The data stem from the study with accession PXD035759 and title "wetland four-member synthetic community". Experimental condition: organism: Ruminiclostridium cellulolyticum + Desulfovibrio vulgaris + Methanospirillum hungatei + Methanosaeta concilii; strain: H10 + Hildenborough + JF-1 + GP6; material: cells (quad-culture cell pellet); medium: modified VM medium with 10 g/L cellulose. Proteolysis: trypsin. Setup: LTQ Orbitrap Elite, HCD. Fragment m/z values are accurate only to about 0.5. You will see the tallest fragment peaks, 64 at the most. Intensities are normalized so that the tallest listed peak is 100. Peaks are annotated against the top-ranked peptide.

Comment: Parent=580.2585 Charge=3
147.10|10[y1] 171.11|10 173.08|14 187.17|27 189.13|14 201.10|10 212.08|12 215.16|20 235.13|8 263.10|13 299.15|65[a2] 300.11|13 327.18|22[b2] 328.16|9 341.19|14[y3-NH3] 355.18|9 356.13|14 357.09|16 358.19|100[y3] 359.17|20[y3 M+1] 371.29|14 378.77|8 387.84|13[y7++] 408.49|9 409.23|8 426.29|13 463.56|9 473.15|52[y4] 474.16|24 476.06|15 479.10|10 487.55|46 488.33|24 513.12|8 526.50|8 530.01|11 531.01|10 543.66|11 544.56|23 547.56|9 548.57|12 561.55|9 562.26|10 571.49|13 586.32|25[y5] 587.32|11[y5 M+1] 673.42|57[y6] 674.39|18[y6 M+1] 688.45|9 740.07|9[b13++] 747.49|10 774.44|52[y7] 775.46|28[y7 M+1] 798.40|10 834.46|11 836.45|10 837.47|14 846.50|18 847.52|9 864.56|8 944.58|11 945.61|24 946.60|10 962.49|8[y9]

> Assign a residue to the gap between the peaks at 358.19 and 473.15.
With a residue mass of 115.03, aspartate (D) matches the gap of 114.96.

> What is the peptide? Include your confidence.
YYFDSTGMTSLDPNK (very strong)

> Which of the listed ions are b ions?
b2 and b13.

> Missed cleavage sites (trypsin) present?
Zero missed sites.

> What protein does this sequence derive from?
Glucanase (cel9P, Q0PRM9, Ruminiclostridium cellulolyticum), residues 584 to 598.

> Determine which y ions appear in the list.
y1, y3, y4, y5, y6, y7 and y9.